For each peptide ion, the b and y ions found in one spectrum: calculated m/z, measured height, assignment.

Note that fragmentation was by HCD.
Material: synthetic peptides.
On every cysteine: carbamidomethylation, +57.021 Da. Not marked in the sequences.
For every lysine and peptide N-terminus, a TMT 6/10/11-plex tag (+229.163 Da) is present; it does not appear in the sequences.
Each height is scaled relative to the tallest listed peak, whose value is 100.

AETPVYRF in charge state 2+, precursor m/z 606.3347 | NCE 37
166.0863	5	y(1)
301.2073	18	b(1)
322.1874	5	y(2)
430.2499	41	b(2)
485.2507	7	y(3)
523.7952	24	b(7)++
531.2976	90	b(3)
584.3191	32	y(4)
628.3503	6	b(4)
681.3719	29	y(5)
727.4188	100	b(5)
782.4196	42	y(6)
890.4821	26	b(6)
911.4622	23	y(7)

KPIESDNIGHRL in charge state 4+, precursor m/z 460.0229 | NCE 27
213.1346	2	y(3)++
241.6453	7	y(4)++
288.2030	2	y(2)
294.2177	5	b(1)++
298.1874	5	y(5)++
355.2088	4	y(6)++
399.2861	9	b(3)++
425.2619	9	y(3)
463.8074	17	b(4)++
482.2834	71	y(4)
507.3234	8	b(5)++
564.8369	54	b(6)++
569.3298	1	b(11)+++
587.4281	1	b(1)
595.3674	5	y(5)
621.8583	100	b(7)++
625.8280	2	y(11)++
678.4004	3	b(8)++
706.9111	1	b(9)++
709.4104	2	y(6)

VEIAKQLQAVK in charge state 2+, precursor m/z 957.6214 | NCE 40
329.2386	40	b(1)
376.2757	100	y(1)
458.2812	89	b(2)
475.3441	30	y(2)
546.3813	39	y(3)
564.3631	14	b(6)++
571.3653	45	b(3)
642.4024	30	b(4)
674.4398	29	y(4)
684.9344	47	b(8)++
720.4529	22	b(9)++
787.5239	20	y(5)
915.5825	19	y(6)
999.6603	48	b(5)
1127.7189	43	b(6)
1240.8030	18	b(7)
1343.8774	18	y(8)
1368.8615	30	b(8)
1439.8987	20	b(9)

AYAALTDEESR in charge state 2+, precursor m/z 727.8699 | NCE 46
175.1190	83	y(1)
262.1510	90	y(2)
301.2073	93	b(1)
391.1936	22	y(3)
464.2707	73	b(2)
520.2361	69	y(4)
535.3077	100	b(3)
606.3448	98	b(4)
635.2631	5	y(5)
719.4290	14	b(5)
736.3108	5	y(6)
820.4766	3	b(6)
920.4319	6	y(8)
935.5035	13	b(7)
991.4691	6	y(9)

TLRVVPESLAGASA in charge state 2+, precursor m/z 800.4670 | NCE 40
177.0870	70	y(2)
248.1241	5	y(3)
331.2179	13	b(1)
376.1827	3	y(5)
444.3019	9	b(2)
512.8213	57	b(7)++
556.3373	100	b(8)++
600.4031	17	b(3)
612.8793	56	b(9)++
648.3979	50	b(10)++
676.9086	58	b(11)++
699.4715	14	b(4)
712.4271	7	b(12)++
798.5399	19	b(5)
1024.6353	25	b(7)
1111.6672	25	b(8)
1224.7513	5	b(9)
1352.8099	5	b(11)

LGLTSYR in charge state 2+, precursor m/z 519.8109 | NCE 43
175.1190	100	y(1)
338.1823	11	y(2)
343.2543	33	b(1)
400.2757	52	b(2)
513.3598	54	b(3)
526.2620	5	y(4)
614.4075	46	b(4)
696.3675	35	y(6)
701.4395	27	b(5)

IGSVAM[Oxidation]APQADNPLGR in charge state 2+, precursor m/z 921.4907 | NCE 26
175.1190	8	y(1)
232.1404	5	y(2)
343.2543	33	b(1)
400.2757	8	b(2)
442.2773	14	y(4)
487.3078	14	b(3)
556.3202	100	y(5)
586.3762	23	b(4)
657.4133	18	b(5)
671.3471	4	y(6)
742.3842	3	y(7)
750.3672	1	y(15)++
804.4487	13	b(6)
875.4858	26	b(7)
967.4955	27	y(9)
1038.5327	12	y(10)
1100.5972	2	b(9)
1185.5681	5	y(11)
1256.6052	9	y(12)
1286.6613	27	b(11)
1355.6736	2	y(13)
1400.7041	5	b(12)
1499.7271	10	y(15)
1667.8624	1	b(15)

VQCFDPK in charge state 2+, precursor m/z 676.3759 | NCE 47
329.2386	54	b(1)
376.2757	35	y(1)
457.2972	27	b(2)
473.3285	100	y(2)
588.3555	1	y(3)
617.3278	8	b(3)
764.3962	2	b(4)
879.4232	11	b(5)

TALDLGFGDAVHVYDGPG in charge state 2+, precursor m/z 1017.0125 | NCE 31
173.0921	9	y(2)
230.1135	4	y(3)
331.2179	5	b(1)
345.1405	3	y(4)
402.2550	6	b(2)
508.2038	4	y(5)
515.3391	4	b(3)
607.2722	3	y(6)
630.3660	27	b(4)
713.8801	100	b(12)++
743.4501	11	b(5)
744.3311	17	y(7)
763.4142	44	b(13)++
800.4716	12	b(6)
844.9459	18	b(14)++
902.4594	47	b(15)++
930.9701	18	b(16)++
947.5400	6	b(7)
1119.5884	13	b(9)
1190.6255	21	b(10)
1289.6938	48	b(11)
1403.6591	2	y(14)
1426.7528	3	b(12)

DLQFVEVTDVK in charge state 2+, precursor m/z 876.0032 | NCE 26
345.1971	26	b(1)
376.2757	57	y(1)
458.2812	24	b(2)
475.3441	100	y(2)
586.3398	37	b(3)
590.3711	13	y(3)
691.4188	26	y(4)
733.4082	30	b(4)
790.4872	21	y(5)
832.4766	35	b(5)
919.5298	33	y(6)
961.5192	23	b(6)
1018.5982	20	y(7)
1060.5876	17	b(7)
1161.6353	6	b(8)
1165.6666	23	y(8)
1276.6622	58	b(9)
1293.7252	11	y(9)
1375.7307	11	b(10)
1406.8092	9	y(10)

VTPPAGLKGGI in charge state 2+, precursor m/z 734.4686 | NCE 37
329.2386	100	b(1)
387.2578	3	y(6)++
430.2863	100	b(2)
471.3027	14	y(8)++
519.8291	55	y(9)++
527.3391	2	b(3)
570.3529	3	y(10)++
603.4027	22	y(4)
611.8998	17	b(8)++
640.4105	8	b(9)++
668.9213	8	b(10)++
695.4290	6	b(5)
716.4868	5	y(5)
752.4504	6	b(6)
773.5082	20	y(6)
844.5453	8	y(7)
865.5345	5	b(7)
941.5981	33	y(8)
1038.6509	88	y(9)
1139.6986	28	y(10)